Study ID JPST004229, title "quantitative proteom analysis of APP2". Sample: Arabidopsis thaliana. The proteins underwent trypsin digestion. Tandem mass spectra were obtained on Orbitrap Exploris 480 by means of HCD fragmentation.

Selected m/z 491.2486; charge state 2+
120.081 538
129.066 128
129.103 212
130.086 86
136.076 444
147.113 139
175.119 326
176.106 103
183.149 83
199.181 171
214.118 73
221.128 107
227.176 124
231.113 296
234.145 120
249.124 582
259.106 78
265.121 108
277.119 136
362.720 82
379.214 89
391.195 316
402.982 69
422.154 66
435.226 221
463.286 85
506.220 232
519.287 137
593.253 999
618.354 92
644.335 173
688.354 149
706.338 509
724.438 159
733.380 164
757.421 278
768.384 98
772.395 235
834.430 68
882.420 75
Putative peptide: VNYEEISK (confidence 99%)
PTMs: none
Molecular formula: C43H68N10O16
Calculated mass: 980.4815 Da
Intensity explained: 18%
Bonds covered: 5 of 7
Observed mass: 980.483 Da
Order not fixed by the main ion series: Y3-E4, E5-I6
Interpreted peaks:
  147.113 y1
  234.145 y2
  768.384 y6
  882.420 y7
  214.118 b2
  506.220 b4
  129.103 y1-H2O
  130.086 y1-NH3
  136.076 immonium Y